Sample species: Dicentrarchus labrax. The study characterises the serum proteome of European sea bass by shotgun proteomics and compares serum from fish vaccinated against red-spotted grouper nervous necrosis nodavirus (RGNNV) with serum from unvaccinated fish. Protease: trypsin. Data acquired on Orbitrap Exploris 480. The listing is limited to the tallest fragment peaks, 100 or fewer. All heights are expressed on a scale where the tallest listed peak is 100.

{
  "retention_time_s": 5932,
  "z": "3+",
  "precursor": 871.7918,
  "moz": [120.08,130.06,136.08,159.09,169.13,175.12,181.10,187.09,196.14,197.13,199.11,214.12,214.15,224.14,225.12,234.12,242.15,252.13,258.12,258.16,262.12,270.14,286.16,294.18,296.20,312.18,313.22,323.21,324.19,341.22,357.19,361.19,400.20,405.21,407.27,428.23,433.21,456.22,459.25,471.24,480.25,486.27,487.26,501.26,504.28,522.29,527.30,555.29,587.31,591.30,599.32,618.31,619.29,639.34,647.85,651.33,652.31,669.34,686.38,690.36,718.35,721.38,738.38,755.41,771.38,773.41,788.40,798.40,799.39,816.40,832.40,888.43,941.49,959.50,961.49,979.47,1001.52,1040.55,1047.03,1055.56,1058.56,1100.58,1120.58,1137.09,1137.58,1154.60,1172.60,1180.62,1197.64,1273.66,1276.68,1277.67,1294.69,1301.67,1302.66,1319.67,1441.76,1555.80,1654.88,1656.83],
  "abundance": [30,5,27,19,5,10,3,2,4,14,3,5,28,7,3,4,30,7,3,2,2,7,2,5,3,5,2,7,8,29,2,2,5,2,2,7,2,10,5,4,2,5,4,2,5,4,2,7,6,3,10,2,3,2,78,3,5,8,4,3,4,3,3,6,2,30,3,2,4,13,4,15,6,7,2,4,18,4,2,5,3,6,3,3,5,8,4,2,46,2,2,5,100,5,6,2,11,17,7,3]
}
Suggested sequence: QLVYPTAWVNFPPVLDSVQFHR
P(correct): 0.99
Next best: none close
Elemental formula: C125H181N31O31; Calculated mass: 2612.3540 Da; Precursor mass error: -0.2 ppm; Cleavages seen: 17 of 21; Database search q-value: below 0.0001; Source protein: Biotinidase (A0A8C4ELY3); Species: Dicentrarchus labrax; Precursor neutral mass: 2612.354 Da; Residues whose order the peaks leave open: Q1-L2, P5-A7, D16-S17
Annotation: 120.08 immonium F | 136.08 immonium Y | 159.09 immonium W | 169.13 internal PV-CO | 175.12 y(1) | 181.10 internal PT-H2O | 197.13 internal PV | 199.11 internal PT | 214.12 internal VN | 214.15 a(2) | 224.14 b(2)-H2O | 225.12 b(2)-NH3 | 234.12 internal NF-CO | 242.15 b(2) | 252.13 internal PTA-H2O | 258.12 internal AW | 258.16 internal WV-CO | 262.12 internal NF | 270.14 internal PTA | 286.16 internal WV | 294.18 internal PPV | 312.18 y(2) | 313.22 a(3) | 323.21 b(3)-H2O | 324.19 b(3)-NH3 | 341.22 b(3) | 357.19 internal AWV | 361.19 internal VNF | 400.20 internal WVN | 407.27 internal PPVL | 433.21 internal YPTA | 456.22 internal PTAW | 459.25 y(3) | 486.27 b(4)-H2O | 487.26 b(4)-NH3 | 501.26 y(8) 2+ | 504.28 b(4) | 522.29 internal PPVLD | 555.29 internal PTAWV | 587.31 y(4) | 599.32 y(10) 2+ | 639.34 y(11)-NH3 2+ | 647.85 y(11) 2+ | 669.34 y(5)-NH3 | 686.38 y(5) | 721.38 y(12) 2+ | 755.41 b(7)-H2O | 773.41 b(7) | 888.43 y(7) | 941.49 b(8)-H2O | 959.50 b(8) | 1001.52 y(8) | 1040.55 b(9)-H2O | 1047.03 y(18)-NH3 2+ | 1055.56 y(18) 2+ | 1058.56 b(9) | 1100.58 y(9) | 1137.09 y(19) 2+ | 1154.60 b(10)-H2O | 1172.60 b(10) | 1180.62 y(10)-NH3 | 1197.64 y(10) | 1276.68 y(11)-H2O | 1277.67 y(11)-NH3 | 1294.69 y(11) | 1301.67 b(11)-H2O | 1302.66 b(11)-NH3 | 1319.67 b(11) | 1441.76 y(12) | 1555.80 y(13) | 1654.88 y(14)